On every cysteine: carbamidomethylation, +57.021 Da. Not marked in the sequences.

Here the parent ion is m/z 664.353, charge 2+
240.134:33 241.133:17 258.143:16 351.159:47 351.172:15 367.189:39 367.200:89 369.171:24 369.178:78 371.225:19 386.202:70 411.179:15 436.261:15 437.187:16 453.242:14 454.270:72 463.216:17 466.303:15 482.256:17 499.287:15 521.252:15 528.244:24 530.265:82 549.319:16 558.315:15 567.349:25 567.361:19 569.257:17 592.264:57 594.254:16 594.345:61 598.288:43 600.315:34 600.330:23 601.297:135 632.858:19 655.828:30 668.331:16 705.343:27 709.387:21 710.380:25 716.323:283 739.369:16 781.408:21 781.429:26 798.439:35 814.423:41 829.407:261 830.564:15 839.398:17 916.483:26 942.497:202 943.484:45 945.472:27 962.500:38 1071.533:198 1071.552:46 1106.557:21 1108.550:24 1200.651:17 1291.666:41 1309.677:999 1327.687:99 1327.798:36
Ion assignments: [(367.200, "y3 +YGK"), (530.265, "y4 +Y"), (601.297, "y5 +A"), (716.323, "y6 +D"), (829.407, "y7 +I"), (942.497, "y8 +I"), (1071.533, "y9 +E"), (600.315, "y10 2+ +K"), (386.202, "b3 +QKE"), (499.287, "b4 +I"), (798.439, "b7 +IDA"), (240.134, "b2-NH3"), (369.178, "b3-NH3"), (482.256, "b4-NH3"), (709.387, "b6-H2O"), (710.380, "b6-NH3"), (781.408, "b7-NH3"), (943.484, "b8-H2O"), (1106.557, "b9-H2O"), (655.828, "prec-NH3 2+"), (1327.687, "prec"), (258.143, "internal KE"), (463.216, "internal IDAY")]
Sequences that fit:
#1 QKEIIDAYYGK - 99%
Mods: none
Theoretical neutral mass: 1326.6820 Da
Share of listed intensity explained: 47%
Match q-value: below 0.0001

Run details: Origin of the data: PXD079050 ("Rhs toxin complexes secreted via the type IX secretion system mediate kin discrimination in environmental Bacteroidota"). Sample from Chryseobacterium nematophagum. Sample details: material: culture supernatant (secreted proteins); time: overnight culture; extract: TCA precipitation. Proteins were cut into peptides with trypsin. Note that the instrument was timsTOF HT.